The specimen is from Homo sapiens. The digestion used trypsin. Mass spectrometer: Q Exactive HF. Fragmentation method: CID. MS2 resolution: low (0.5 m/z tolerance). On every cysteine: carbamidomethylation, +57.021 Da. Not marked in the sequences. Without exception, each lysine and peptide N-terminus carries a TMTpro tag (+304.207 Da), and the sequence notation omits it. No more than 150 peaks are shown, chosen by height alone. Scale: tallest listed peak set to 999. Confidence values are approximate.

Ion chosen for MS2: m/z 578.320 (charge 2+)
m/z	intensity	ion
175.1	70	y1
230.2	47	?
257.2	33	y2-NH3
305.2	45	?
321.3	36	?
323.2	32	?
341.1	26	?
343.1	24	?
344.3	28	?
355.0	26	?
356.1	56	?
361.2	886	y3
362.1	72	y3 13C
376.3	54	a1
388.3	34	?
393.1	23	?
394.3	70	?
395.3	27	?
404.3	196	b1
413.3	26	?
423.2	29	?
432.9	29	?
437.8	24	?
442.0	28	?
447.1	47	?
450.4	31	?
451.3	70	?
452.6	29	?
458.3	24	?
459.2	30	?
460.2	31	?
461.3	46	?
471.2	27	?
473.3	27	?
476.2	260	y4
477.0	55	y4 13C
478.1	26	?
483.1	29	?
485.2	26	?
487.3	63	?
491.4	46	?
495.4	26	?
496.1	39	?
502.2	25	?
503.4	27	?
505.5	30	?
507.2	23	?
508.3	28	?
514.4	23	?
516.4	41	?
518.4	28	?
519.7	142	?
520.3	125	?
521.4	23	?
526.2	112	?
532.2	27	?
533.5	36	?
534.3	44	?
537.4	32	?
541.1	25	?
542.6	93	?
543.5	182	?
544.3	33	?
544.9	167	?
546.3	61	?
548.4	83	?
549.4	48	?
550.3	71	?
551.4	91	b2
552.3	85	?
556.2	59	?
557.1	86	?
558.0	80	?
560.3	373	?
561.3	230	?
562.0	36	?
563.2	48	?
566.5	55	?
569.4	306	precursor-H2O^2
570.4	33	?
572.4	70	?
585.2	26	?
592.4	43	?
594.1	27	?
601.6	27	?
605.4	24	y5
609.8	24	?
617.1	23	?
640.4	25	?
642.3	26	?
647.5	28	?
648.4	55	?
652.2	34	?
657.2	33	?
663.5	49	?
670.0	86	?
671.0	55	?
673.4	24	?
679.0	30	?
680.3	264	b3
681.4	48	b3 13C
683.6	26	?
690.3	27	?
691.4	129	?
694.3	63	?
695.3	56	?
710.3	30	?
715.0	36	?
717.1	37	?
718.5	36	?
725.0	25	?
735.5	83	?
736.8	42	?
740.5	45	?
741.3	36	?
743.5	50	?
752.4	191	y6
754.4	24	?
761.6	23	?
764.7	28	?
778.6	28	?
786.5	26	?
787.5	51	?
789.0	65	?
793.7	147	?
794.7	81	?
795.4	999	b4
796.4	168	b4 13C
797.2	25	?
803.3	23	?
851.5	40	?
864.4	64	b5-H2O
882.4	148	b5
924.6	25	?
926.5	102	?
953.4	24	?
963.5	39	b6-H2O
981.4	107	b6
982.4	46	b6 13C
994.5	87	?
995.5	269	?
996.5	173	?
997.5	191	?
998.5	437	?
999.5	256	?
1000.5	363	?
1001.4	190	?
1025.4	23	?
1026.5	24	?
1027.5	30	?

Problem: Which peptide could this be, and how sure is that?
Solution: VFEDSVR [very strong, 98%]

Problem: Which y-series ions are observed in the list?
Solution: y1, y3, y4, y5 and y6.